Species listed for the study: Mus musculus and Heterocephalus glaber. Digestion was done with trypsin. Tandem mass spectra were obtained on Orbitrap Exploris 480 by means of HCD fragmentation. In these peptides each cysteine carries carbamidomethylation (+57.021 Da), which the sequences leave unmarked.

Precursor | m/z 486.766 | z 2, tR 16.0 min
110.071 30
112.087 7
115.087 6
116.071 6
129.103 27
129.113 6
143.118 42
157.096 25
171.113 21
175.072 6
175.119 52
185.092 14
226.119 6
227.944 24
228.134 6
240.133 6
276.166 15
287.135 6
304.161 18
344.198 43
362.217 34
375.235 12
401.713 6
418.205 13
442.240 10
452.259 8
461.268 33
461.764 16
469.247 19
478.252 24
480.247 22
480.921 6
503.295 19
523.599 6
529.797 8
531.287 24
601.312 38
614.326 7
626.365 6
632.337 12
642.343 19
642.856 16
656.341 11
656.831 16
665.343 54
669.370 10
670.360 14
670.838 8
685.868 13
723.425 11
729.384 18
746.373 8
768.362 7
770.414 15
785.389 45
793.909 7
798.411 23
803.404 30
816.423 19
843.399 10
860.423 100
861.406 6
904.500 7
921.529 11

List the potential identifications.
GLDRINER
Chance of being right: 99%
Next best: none close

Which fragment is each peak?
112.087 is imm. R-17, 129.113 is imm. R, 143.118 is a2, 171.113 is b2, 175.119 is y1, 287.135 is y2-17, 304.161 is y2, 344.198 is y5^2, 401.713 is y6^2, 418.205 is y3, 442.240 is b4, 478.252 is p-17^2, 531.287 is y4, 669.370 is b6, 670.360 is y5-17, 770.414 is a7, 785.389 is y6-17, 798.411 is b7

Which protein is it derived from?
Protein phosphatase 3 catalytic subunit alpha (Ppp3ca, P63328, Mus musculus), residues 475 to 482 (shared; other genes: 8).